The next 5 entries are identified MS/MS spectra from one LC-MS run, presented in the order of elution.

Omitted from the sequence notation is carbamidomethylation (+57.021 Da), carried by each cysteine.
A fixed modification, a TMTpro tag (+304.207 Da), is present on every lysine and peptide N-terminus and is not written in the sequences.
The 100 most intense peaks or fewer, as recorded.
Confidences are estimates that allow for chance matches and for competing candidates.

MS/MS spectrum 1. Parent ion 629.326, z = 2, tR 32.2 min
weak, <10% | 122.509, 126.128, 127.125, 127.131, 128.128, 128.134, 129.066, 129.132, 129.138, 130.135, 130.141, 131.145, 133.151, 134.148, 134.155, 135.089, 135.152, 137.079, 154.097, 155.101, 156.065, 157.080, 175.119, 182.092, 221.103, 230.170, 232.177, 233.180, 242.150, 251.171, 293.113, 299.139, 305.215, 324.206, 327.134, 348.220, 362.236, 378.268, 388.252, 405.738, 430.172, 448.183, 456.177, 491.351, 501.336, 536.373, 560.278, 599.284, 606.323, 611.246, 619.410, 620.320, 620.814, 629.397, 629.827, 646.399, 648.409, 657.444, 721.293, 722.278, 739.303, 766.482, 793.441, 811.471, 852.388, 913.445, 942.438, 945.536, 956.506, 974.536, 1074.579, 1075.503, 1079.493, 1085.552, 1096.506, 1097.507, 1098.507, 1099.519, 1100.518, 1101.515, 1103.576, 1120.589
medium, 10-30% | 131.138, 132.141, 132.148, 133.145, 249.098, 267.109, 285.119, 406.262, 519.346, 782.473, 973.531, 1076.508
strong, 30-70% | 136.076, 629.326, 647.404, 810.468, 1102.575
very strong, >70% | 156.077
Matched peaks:
y1 +H: 156.077
y2 +E: 285.119
y3 +Y: 448.183
y4 +Y: 611.246
y5 +Q: 739.303
y6 +L: 852.388
b1 +T: 406.262
b2 +L: 519.346
b3 +Q: 647.404
b4 +Y: 810.468
b5 +Y: 973.531
b6 +E: 1102.575
y2-H2O: 267.109
y3-H2O: 430.172
y5-H2O: 721.293
y5-NH3: 722.278
b2-H2O: 501.336
b4-NH3: 793.441
b5-NH3: 956.506
b6-NH3: 1085.552
a1: 378.268
a2: 491.351
a3: 619.410
a4: 782.473
a5: 945.536
a6: 1074.579
prec-H2O 2+: 620.320
prec 2+: 629.326
internal LQ: 242.150
internal YE: 293.113
internal YY-CO: 299.139
internal YY: 327.134
internal YYE: 456.177
immonium Y: 136.076
cleaved tag: 305.215
reporter: 126.128
reporter: 127.125
reporter: 127.131
reporter: 128.128
reporter: 128.134
reporter: 129.132
reporter: 129.138
reporter: 130.135
reporter: 130.141
reporter: 131.138
reporter: 131.145
reporter: 132.141
reporter: 132.148
reporter: 133.145
reporter: 133.151
reporter: 134.148
reporter: 134.155
reporter: 135.152
immonium Y iso1: 137.079
y1 iso1: 157.080
prec 2+ iso1: 629.827
b3 iso1: 648.409
b4 iso1: 811.471
b5 iso1: 974.536
b6 iso1: 1103.576
Best match: TLQYYEH
Confidence: 99%
Protein's organism: Mus musculus
Peptide ends: one end was not made by the enzyme

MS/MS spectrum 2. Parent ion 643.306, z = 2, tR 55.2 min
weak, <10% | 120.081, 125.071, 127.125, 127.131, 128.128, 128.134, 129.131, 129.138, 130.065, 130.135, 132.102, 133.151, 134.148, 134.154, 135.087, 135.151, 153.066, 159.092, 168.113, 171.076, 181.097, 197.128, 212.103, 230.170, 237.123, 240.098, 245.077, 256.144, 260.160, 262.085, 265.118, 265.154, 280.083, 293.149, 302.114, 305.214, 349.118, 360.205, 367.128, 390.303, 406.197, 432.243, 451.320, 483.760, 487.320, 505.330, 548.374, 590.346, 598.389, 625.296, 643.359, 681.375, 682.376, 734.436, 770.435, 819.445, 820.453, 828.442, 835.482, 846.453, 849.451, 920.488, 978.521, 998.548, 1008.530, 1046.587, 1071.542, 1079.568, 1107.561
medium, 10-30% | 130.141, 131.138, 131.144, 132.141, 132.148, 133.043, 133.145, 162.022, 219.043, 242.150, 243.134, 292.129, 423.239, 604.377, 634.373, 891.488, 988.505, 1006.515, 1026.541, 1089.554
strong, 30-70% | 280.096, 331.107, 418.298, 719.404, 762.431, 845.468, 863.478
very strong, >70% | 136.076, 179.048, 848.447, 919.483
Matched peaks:
y1 +C: 179.048
y2 +T: 280.096
y3 +S: 367.128
b1 +L: 418.298
b2 +W: 604.377
b3 +D: 719.404
b4 +E: 848.447
b5 +A: 919.483
b6 +S: 1006.515
b7 +T: 1107.561
y2-H2O: 262.085
y3-H2O: 349.118
b6-H2O: 988.505
b7-H2O: 1089.554
a1: 390.303
a4: 820.453
a5: 891.488
a6: 978.521
a7: 1079.568
internal DE: 245.077
internal WD: 302.114
immonium C(cam): 133.043
immonium W: 159.092
cleaved tag: 305.214
reporter: 127.125
reporter: 127.131
reporter: 128.128
reporter: 128.134
reporter: 129.131
reporter: 129.138
reporter: 130.135
reporter: 130.141
reporter: 131.138
reporter: 131.144
reporter: 132.141
reporter: 132.148
reporter: 133.145
reporter: 133.151
reporter: 134.148
reporter: 134.154
reporter: 135.151
b4 iso1: 849.451
b5 iso1: 920.488
Best match: LWDEASTC
Confidence: 99%
Protein's organism: Mus musculus
Peptide ends: one end was not made by the enzyme

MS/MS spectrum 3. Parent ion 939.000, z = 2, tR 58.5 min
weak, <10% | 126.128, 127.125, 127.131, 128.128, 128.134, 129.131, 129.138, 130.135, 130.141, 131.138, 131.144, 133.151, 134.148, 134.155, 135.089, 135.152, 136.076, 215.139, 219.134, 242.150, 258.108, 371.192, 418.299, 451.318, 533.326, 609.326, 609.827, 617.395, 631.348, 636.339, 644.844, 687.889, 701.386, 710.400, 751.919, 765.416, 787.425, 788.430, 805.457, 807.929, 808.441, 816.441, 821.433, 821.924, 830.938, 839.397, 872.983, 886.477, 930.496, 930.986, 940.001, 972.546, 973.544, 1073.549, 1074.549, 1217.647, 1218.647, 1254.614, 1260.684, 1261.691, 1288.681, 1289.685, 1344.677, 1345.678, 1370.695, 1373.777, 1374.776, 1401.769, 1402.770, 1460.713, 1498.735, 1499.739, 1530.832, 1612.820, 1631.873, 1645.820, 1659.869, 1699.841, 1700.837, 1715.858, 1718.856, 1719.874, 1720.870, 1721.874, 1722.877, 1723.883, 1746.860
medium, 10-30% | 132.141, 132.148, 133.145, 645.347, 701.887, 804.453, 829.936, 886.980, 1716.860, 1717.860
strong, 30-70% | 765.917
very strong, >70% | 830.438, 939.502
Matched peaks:
y2 +IS: 219.134
y11: 1073.549
y13 +RD: 1344.677
b1 +L: 418.299
b2 +D: 533.326
b4 +RD: 804.453
b6 +PA: 972.546
b9 +SGT: 1217.647
b9 2+: 609.326
b10 +A: 1288.681
b10 2+: 644.844
b11 +L: 1401.769
b11 2+: 701.386
b12 2+ +Q: 765.416
b13 2+ +E: 829.936
b14 2+ +I: 886.477
b4-NH3: 787.425
a10: 1260.684
a11: 1373.777
prec-NH3 2+: 930.496
reporter: 126.128
reporter: 127.125
reporter: 127.131
reporter: 128.128
reporter: 128.134
reporter: 129.131
reporter: 129.138
reporter: 130.135
reporter: 130.141
reporter: 131.138
reporter: 131.144
reporter: 132.141
reporter: 132.148
reporter: 133.145
reporter: 133.151
reporter: 134.148
reporter: 134.155
reporter: 135.152
b10 2+ iso1: 645.347
b4-NH3 iso1: 788.430
b4 iso1: 805.457
b6 iso1: 973.544
y11 iso1: 1074.549
b9 iso1: 1218.647
a10 iso1: 1261.691
Best match: LDRDPASGTALQEIS
Confidence: 99%
Protein's organism: Mus musculus
Peptide ends: one end was not made by the enzyme

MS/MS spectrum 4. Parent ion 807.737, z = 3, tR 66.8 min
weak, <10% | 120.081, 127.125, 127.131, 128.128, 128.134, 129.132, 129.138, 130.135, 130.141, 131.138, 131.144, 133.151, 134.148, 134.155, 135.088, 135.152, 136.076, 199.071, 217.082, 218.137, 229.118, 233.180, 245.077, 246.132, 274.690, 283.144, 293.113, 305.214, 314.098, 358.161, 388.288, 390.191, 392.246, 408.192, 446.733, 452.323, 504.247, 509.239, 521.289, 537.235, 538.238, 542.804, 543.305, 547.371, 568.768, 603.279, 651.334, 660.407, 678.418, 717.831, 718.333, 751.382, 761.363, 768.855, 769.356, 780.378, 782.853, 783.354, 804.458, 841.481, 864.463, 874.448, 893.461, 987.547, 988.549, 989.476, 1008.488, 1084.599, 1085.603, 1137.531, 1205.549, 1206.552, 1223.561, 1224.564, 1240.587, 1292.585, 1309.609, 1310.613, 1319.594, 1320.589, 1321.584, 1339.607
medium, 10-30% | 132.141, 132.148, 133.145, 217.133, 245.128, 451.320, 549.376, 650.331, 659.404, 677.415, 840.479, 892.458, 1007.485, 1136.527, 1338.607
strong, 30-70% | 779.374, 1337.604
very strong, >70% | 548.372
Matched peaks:
y1 +K: 451.320
y2 +P: 548.372
y2 2+: 274.690
y3 +E: 677.415
y4 +Y: 840.479
y5 +F: 987.547
y6 +P: 1084.599
y6 2+: 542.804
b1 +S: 392.246
b2 +E: 521.289
b3 +E: 650.331
b4 +E: 779.374
b5 +L: 892.458
b6 +D: 1007.485
b7 +E: 1136.527
b8 +S: 1223.561
b9 +N: 1337.604
y3-H2O: 659.404
b4-H2O: 761.363
b5-H2O: 874.448
b6-H2O: 989.476
b8-H2O: 1205.549
b9-H2O: 1319.594
a4: 751.382
a5: 864.463
a9: 1309.609
internal ES-H2O: 199.071
internal ES: 217.082
internal PF-CO: 217.133
internal LD: 229.118
internal DE: 245.077
internal PF: 245.128
internal YE: 293.113
internal ELD: 358.161
internal PFY: 408.192
internal PFYE: 537.235
immonium F: 120.081
immonium Y: 136.076
cleaved tag: 305.214
reporter: 127.125
reporter: 127.131
reporter: 128.128
reporter: 128.134
reporter: 129.132
reporter: 129.138
reporter: 130.135
reporter: 130.141
reporter: 131.138
reporter: 131.144
reporter: 132.141
reporter: 132.148
reporter: 133.145
reporter: 133.151
reporter: 134.148
reporter: 134.155
reporter: 135.152
internal PF-CO iso1: 218.137
internal PF iso1: 246.132
y1 iso1: 452.323
internal PFYE iso1: 538.238
y6 2+ iso1: 543.305
y2 iso1: 549.376
b3 iso1: 651.334
y3-H2O iso1: 660.407
y3 iso1: 678.418
b4 iso1: 780.378
y4 iso1: 841.481
b5 iso1: 893.461
y5 iso1: 988.549
b6 iso1: 1008.488
y6 iso1: 1085.603
b7 iso1: 1137.531
b8-H2O iso1: 1206.552
b8 iso1: 1224.564
a9 iso1: 1310.613
b9-H2O iso1: 1320.589
b9-H2O iso2: 1321.584
b9 iso1: 1338.607
b9 iso2: 1339.607
Best match: SEEELDESNPFYEPK
Confidence: 99%
Protein's organism: Mus musculus

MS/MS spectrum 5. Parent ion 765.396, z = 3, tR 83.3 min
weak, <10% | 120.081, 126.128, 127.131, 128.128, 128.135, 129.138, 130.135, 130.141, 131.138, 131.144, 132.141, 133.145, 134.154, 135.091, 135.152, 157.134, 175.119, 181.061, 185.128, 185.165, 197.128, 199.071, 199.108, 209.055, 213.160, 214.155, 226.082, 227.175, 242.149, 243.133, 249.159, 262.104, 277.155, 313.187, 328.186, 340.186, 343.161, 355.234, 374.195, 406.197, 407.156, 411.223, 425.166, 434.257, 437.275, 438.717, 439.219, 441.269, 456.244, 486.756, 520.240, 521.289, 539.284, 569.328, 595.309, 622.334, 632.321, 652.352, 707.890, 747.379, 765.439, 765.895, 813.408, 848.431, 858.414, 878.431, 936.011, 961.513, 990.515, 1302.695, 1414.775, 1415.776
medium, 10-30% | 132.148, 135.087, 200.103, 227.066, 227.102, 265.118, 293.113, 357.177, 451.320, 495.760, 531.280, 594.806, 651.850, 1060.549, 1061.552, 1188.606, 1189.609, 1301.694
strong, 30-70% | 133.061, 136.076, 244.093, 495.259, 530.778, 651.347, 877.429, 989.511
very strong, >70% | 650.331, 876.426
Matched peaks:
y2 +EN: 262.104
y3 +Y: 425.166
b1 +E: 434.257
b2 +S: 521.289
b3 +E: 650.331
b4 +P: 747.379
b5 +E: 876.426
b6 +L: 989.511
b7 +A: 1060.549
b8 +Q: 1188.606
b9 +L: 1301.694
b10 +L: 1414.775
y2-H2O: 244.093
y3-H2O: 407.156
y4-H2O: 520.240
b3-H2O: 632.321
b5-H2O: 858.414
a3: 622.334
a5: 848.431
a6: 961.513
internal LA-CO: 157.134
internal LA: 185.128
internal LV-CO: 185.165
internal EP-CO: 199.108
internal AQ: 200.103
internal LV: 213.160
internal QL-CO: 214.155
internal EP: 227.102
internal LL: 227.175
internal QL: 242.149
internal EL: 243.133
internal IY-CO: 249.159
internal YE-CO: 265.118
internal IY: 277.155
internal YE: 293.113
internal LAQ: 313.187
internal LVD: 328.186
internal PEL: 340.186
internal VDQ: 343.161
internal QLL: 355.234
internal DQI: 357.177
internal IYE: 406.197
internal PELA: 411.223
internal LLVD: 441.269
internal LVDQ: 456.244
internal PELAQ: 539.284
immonium Y: 136.076
reporter: 126.128
reporter: 127.131
reporter: 128.128
reporter: 128.135
reporter: 129.138
reporter: 130.135
reporter: 130.141
reporter: 131.138
reporter: 131.144
reporter: 132.141
reporter: 132.148
reporter: 133.145
reporter: 134.154
reporter: 135.152
b5 iso1: 877.429
b5 iso2: 878.431
b6 iso1: 990.515
b7 iso1: 1061.552
b8 iso1: 1189.609
b9 iso1: 1302.695
b10 iso1: 1415.776
Best match: ESEPELAQLLVDQIYEN
Confidence: 99%
Protein's organism: Mus musculus
Peptide ends: one end was not made by the enzyme

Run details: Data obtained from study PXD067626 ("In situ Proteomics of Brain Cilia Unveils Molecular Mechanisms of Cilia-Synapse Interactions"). Taxonomy: Mus musculus. Recorded for this sample: extract: streptavidin-enriched biotinylated proteins; fraction: fraction 3. Digest: trypsin. Precursors were fragmented using HCD.